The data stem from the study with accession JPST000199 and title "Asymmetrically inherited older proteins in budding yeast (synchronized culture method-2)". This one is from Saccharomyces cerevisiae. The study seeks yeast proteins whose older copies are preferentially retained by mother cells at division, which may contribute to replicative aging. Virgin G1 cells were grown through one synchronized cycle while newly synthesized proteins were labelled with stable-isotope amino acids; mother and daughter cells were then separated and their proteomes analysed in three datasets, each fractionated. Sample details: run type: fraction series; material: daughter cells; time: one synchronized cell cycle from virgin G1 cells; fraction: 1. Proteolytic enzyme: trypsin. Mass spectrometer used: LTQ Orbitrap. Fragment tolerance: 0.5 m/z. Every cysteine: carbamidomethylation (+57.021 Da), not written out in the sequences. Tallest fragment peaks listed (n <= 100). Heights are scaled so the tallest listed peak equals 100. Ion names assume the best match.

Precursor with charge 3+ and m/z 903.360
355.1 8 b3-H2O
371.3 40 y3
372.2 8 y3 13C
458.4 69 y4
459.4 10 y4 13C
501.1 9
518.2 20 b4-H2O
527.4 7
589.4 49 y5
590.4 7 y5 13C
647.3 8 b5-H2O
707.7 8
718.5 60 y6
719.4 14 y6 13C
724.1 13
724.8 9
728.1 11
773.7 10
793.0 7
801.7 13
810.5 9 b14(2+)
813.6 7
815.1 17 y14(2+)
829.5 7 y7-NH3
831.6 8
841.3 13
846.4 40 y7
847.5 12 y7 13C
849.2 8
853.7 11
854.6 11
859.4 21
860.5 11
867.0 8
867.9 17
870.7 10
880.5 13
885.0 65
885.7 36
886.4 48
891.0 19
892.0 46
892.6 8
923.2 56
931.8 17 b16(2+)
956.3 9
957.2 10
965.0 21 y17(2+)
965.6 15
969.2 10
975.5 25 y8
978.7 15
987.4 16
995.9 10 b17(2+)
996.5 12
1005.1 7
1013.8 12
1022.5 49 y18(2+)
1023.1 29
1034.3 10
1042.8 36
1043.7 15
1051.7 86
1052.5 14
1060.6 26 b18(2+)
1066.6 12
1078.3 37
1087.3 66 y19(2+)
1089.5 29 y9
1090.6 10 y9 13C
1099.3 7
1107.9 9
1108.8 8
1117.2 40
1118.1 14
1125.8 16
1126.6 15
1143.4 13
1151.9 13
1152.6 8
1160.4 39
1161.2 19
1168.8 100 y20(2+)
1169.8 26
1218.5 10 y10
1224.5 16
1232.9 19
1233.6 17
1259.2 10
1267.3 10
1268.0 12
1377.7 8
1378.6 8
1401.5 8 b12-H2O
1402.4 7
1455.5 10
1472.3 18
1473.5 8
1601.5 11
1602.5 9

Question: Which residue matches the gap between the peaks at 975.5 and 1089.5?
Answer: The interval measures 114.0 and matches asparagine (N), residue mass 114.0.

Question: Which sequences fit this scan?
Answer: ENEYEDNGEHDSAENEQEMSPVR (confident, 99%)

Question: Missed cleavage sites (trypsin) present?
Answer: No.

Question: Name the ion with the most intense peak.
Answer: m/z 1168.8: y20(2+), the last 20 residues (YEDNGEHDSAENEQEMSPVR), charge 2+.

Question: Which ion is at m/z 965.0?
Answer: mz=965.0; ion=y17(2+); description=the last 17 residues (NGEHDSAENEQEMSPVR), charge 2+

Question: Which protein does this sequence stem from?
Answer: Seventh homolog of septin 1 (SHS1, Q07657), residues 397 to 419.